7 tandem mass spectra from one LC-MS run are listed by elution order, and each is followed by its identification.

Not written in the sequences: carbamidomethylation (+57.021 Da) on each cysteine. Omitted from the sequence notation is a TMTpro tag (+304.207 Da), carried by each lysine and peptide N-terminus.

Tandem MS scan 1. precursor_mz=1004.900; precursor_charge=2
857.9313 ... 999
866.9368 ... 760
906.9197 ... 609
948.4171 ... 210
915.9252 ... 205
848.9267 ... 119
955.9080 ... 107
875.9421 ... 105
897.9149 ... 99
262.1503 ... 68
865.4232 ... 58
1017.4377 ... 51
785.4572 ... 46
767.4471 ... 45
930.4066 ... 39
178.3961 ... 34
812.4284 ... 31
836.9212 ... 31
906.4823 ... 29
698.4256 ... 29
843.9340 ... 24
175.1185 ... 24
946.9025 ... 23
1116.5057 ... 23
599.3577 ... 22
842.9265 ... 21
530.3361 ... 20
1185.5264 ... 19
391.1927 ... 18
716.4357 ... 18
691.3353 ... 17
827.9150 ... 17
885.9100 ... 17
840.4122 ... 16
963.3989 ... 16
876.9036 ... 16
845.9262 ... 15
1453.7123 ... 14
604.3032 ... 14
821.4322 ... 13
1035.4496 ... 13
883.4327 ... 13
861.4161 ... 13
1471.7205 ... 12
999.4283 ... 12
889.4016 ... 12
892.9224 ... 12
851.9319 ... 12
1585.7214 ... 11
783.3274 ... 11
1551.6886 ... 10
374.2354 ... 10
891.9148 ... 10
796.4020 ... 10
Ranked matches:
1) S(+79.97)RS(+79.97)VS(+79.97)PCSNVESR: very likely
Monoisotopic mass: 2007.7848 Da
Order not fixed by the main ion series: S1-S5, P6-C7, N9-V10
Fragment assignments: y1 175.12 | y2 262.15 | y3 391.19 | b2-H3PO4 530.34 | y5 604.30 | y6 691.34 | b4-H3PO4 796.40 | y8-H2O 930.41 | y8 948.42 | prec-H3PO4(2+) 955.91 | b5-H3PO4 963.40 | y9-H3PO4 1017.44 | y10-H3PO4 1116.51

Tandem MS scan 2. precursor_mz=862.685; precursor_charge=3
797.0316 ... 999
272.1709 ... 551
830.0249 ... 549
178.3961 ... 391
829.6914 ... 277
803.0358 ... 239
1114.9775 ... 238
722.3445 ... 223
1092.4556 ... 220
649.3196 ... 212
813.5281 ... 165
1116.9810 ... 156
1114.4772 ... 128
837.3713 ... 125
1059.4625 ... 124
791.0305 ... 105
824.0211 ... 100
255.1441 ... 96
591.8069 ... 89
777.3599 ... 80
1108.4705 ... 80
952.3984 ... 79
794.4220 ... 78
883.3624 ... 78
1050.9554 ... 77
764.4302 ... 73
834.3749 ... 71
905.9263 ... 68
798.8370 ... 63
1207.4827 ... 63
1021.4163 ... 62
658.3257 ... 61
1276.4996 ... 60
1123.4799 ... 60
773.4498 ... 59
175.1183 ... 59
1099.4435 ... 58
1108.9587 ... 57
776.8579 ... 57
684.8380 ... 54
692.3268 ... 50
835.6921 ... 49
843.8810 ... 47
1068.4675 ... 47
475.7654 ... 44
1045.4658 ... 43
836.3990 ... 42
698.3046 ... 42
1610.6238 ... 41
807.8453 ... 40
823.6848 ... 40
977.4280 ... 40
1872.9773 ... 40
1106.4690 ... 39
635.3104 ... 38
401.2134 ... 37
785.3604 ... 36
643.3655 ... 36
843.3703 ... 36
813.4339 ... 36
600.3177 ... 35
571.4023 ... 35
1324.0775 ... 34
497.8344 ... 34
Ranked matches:
1) LSSSDRYS(+79.97)DAS(+79.97)DDSFSEPR via the M+1 peak: very likely
Monoisotopic mass: 2584.0328 Da
Order not fixed by the main ion series: L1-D5, Y7-D9, A10-S11, F15-S16
Fragment assignments: y1 175.12 | y2-NH3 255.14 | y2 272.17 | y3 401.21 | b6(2+) 475.77 | b8-H3PO4(2+) 591.81 | y5 635.31 | b9-H3PO4(2+) 649.32 | b10-H3PO4(2+) 684.84 | b9(2+) 698.30 | y6 722.34 | b5 794.42 | prec-H3PO4(3+) 829.69 | prec-H3PO4(3+) 13C 830.02 | y7 837.37 | b13-H3PO4(2+) 883.36 | y8 952.40 | y9-H3PO4 1021.42 | y10-H3PO4 1092.46 | y11-H3PO4 1207.48

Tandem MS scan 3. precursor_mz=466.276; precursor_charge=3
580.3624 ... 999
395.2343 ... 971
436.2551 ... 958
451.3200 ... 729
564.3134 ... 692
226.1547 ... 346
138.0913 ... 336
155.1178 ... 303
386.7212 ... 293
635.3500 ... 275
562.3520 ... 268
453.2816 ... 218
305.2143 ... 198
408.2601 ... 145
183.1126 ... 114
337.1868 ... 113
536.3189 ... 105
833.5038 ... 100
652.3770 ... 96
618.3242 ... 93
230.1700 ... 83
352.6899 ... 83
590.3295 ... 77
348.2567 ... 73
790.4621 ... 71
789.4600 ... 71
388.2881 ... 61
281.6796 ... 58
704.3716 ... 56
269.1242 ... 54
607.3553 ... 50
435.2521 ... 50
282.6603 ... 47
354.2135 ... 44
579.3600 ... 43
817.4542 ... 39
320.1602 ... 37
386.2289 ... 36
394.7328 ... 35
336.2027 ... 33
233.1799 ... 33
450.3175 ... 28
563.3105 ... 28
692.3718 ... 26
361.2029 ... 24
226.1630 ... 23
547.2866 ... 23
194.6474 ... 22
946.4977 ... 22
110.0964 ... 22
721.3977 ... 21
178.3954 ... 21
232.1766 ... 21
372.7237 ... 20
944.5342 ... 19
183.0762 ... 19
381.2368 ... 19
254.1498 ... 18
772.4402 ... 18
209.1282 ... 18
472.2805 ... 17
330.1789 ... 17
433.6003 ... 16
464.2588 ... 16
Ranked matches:
1) MQAS(-18.01)IEK: very likely
Monoisotopic mass: 1395.8041 Da
Order not fixed by the main ion series: none
Fragment assignments: S(-18.01)I-CO internal 155.12 | S(-18.01)I internal 183.11 | y1(2+) 226.16 | AS(-18.01)I internal 254.15 | QAS(-18.01) internal 269.12 | y2-H2O(2+) 281.68 | cleaved tag 305.21 | a1 408.26 | b1 436.26 | y1 451.32 | y6-H2O(2+) 472.28 | a2 536.32 | b2-NH3 547.29 | y2-H2O 562.35 | b2 564.31 | y2 580.36 | a3 607.36 | b3-NH3 618.32 | b3 635.35 | b4 704.37 | a5 789.46 | a5 13C 790.46 | b5 817.45 | y5 833.50 | y6-NH3 944.53 | b6 946.50

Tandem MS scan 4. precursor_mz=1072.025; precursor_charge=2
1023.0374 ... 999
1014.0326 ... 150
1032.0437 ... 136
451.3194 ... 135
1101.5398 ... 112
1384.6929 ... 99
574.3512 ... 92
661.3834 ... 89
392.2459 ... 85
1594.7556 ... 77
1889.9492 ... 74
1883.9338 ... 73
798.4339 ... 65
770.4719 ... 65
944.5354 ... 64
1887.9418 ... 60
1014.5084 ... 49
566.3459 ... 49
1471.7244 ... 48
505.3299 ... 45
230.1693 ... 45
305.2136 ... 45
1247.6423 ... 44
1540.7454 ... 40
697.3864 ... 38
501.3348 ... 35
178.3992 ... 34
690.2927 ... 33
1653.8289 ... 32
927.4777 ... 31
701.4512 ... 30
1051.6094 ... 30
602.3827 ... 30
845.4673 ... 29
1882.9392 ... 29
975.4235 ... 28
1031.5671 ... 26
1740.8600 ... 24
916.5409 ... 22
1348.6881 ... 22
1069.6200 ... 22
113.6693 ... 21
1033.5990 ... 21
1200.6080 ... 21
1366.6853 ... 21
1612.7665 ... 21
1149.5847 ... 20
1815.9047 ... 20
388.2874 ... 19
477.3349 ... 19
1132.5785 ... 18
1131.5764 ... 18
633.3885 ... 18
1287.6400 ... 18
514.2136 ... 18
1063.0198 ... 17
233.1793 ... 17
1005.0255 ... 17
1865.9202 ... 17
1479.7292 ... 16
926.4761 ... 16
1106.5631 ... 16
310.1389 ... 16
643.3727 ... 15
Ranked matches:
1) SIS(+79.97)SPSVSSETMDK: very likely
2) SISS(+79.97)PSVSSETMDK: long shot
These differ only in where the modification sits.
Monoisotopic mass: 2142.0413 Da
Order not fixed by the main ion series: none
Fragment assignments (top candidate): cleaved tag 305.21 | b1 392.25 | y1 451.32 | a2 477.33 | b2 505.33 | y2 566.35 | b3-H3PO4 574.35 | b4-H3PO4 661.38 | y3 697.39 | y4 798.43 | b6-H3PO4 845.47 | y5 927.48 | b7-H3PO4 944.54 | y6 1014.51 | prec-H3PO4(2+) 1023.04 | b8-H3PO4 1031.57 | prec-H2O(2+) 1063.02 | y7 1101.54 | y8 1200.61 | b10-H3PO4 1247.64 | y9 1287.64 | b11-H3PO4 1348.69 | y10-H2O 1366.69 | y10 1384.69 | y11 1471.72 | b12-H3PO4 1479.73 | y12-H3PO4 1540.75 | b13-H3PO4 1594.76 | y13-H3PO4 1653.83

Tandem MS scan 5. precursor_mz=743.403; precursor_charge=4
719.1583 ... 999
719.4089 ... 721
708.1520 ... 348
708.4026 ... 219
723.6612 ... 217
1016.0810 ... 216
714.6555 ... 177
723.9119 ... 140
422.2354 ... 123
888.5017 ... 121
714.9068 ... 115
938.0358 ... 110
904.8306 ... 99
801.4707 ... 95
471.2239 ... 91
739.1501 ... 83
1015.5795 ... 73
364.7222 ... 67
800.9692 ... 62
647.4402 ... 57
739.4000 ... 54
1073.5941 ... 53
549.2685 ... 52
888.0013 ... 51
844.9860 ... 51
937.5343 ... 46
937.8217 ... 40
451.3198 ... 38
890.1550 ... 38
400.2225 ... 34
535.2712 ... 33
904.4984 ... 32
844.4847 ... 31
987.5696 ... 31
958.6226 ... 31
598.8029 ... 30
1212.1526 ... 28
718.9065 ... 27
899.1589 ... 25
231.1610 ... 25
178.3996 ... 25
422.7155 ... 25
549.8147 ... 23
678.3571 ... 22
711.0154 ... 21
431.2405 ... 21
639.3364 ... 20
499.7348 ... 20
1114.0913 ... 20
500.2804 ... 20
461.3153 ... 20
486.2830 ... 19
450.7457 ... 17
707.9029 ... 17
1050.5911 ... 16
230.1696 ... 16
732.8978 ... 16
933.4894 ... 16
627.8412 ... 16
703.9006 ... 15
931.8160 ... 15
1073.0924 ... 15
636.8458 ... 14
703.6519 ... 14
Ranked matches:
1) RPTS(+79.97)N(+0.98)GVVSSPNSTSRPTLPVK: very likely
Monoisotopic mass: 2969.5832 Da
Order not fixed by the main ion series: P2-S4, P11-R16, P17-L19, P20-V21
Fragment assignments: b1(2+) 231.16 | b4-H3PO4(2+) 364.72 | b5-H3PO4(2+) 422.24 | b6-H3PO4(2+) 450.75 | y1 451.32 | b1 461.32 | b5(2+) 471.22 | b6(2+) 499.73 | b7-H3PO4(2+) 500.28 | b7(2+) 549.27 | b8-H3PO4(2+) 549.81 | b8(2+) 598.80 | b10-H3PO4(2+) 636.85 | y3 647.44 | prec-H3PO4(4+) 718.91 | prec-NH3(4+) 739.15 | prec-NH3(4+) 13C 739.40 | y12(2+) 800.97 | y12(2+) 13C 801.47 | y13(2+) 844.48 | y13(2+) 13C 844.99 | y14(2+) 888.00 | y15(2+) 937.53 | y6 958.62 | y17(2+) 1015.58 | y18(2+) 1073.09

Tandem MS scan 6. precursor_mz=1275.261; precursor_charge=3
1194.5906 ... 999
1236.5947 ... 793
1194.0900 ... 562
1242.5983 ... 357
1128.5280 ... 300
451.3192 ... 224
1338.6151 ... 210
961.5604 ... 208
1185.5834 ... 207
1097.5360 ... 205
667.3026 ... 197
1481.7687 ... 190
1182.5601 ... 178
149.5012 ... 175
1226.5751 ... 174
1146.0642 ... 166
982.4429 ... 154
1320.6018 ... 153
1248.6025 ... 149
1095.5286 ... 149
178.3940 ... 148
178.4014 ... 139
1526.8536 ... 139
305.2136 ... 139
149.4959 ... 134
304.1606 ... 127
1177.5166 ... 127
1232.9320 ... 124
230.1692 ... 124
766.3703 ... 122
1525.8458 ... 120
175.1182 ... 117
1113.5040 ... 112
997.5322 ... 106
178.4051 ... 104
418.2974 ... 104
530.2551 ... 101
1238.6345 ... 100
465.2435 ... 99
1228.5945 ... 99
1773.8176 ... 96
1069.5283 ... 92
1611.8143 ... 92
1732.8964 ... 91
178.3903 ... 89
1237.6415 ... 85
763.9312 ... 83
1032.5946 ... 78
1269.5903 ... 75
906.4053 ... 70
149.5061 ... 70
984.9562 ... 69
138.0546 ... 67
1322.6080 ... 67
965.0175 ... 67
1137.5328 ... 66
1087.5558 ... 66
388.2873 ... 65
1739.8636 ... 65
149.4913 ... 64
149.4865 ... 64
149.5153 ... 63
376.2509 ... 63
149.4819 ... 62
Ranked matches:
1) CSDVSELSSS(+79.97)PPGPYHQEPYVCKPEER via the M+1 peak: very likely
Monoisotopic mass: 3821.7563 Da
Order not fixed by the main ion series: S2-D3, S5-E6, P11-E18, P19-K23, P24-E25
Fragment assignments: y1 175.12 | y2 304.16 | cleaved tag 305.21 | b1 465.24 | y4 530.26 | b3 667.30 | b4 766.37 | b6 982.44 | b7 1095.53 | b8 1182.56 | y17-NH3(2+) 1185.58 | y17(2+) 1194.09 | y17(2+) 13C 1194.59 | y18-H3PO4(2+) 1228.59 | b9 1269.59 | b10-H3PO4 1338.62 | y9 1481.77

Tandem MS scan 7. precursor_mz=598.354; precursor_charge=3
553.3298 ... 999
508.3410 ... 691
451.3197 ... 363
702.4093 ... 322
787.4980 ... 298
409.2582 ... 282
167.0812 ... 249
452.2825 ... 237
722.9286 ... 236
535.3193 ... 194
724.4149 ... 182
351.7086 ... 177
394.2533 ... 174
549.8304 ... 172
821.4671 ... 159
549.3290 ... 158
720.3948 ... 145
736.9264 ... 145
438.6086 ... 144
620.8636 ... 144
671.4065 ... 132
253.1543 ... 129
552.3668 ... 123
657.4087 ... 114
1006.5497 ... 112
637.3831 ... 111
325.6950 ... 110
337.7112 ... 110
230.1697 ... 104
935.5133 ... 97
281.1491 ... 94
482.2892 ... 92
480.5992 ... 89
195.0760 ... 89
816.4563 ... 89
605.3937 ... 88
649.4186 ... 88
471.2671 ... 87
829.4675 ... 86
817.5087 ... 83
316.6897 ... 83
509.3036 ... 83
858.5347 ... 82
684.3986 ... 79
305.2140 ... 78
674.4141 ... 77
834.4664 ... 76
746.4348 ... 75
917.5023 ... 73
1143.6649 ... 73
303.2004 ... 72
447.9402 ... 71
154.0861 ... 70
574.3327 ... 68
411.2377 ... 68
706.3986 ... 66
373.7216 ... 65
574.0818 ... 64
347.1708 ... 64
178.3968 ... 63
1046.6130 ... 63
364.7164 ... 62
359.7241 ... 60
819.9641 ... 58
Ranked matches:
1) FTPPSTALS(-18.01)PGK: very likely
Monoisotopic mass: 1792.0380 Da
Order not fixed by the main ion series: none
Fragment assignments: S(-18.01)P internal 167.08 | y3(2+) 303.20 | cleaved tag 305.21 | y4(2+) 337.71 | y5(2+) 394.25 | y1 451.32 | b1 452.28 | y2 508.34 | b2-H2O 535.32 | b2 553.33 | y3 605.39 | y10(2+) 620.86 | y4 674.41 | y5 787.50 | b5-H2O 816.46 | b5 834.47 | y6 858.53 | b6-H2O 917.50 | b6 935.51 | b7 1006.55 | y8 1046.61 | y9 1143.66

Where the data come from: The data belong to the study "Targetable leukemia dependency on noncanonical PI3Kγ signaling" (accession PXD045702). Origin (species): Homo sapiens. Digestion protease: trypsin. Precursors were fragmented using HCD; instrument: Orbitrap Fusion Lumos.